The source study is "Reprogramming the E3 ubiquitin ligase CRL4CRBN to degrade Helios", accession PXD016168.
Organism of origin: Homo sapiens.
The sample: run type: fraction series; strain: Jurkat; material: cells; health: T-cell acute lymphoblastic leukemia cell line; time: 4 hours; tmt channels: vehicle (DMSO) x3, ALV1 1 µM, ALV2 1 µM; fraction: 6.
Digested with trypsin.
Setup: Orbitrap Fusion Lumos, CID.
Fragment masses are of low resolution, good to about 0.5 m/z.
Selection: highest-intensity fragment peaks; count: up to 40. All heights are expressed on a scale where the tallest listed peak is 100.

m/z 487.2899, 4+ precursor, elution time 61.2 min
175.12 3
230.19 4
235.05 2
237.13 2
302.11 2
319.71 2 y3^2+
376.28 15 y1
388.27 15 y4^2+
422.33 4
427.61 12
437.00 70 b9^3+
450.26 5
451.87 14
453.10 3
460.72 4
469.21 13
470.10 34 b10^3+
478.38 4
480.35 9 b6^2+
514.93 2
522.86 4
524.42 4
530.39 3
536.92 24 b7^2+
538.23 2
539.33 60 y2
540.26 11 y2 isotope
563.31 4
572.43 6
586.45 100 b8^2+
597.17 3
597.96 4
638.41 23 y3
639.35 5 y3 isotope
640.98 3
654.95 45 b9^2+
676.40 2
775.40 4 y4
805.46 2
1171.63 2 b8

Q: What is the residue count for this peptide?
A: A total of 12 residues.

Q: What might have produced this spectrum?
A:
1) [TMT6plex]-RPFSQNLVHVYK[TMT6plex] [0.99]

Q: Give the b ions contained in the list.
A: b6, b7, b8, b9 and b10.

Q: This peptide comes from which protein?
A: Neurobeachin-like protein 2 (NBEAL2, Q6ZNJ1), residues 689 to 700.

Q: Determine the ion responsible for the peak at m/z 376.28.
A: At m/z 376.28 the ion is y1, which denotes the last residue (K), charge 1+.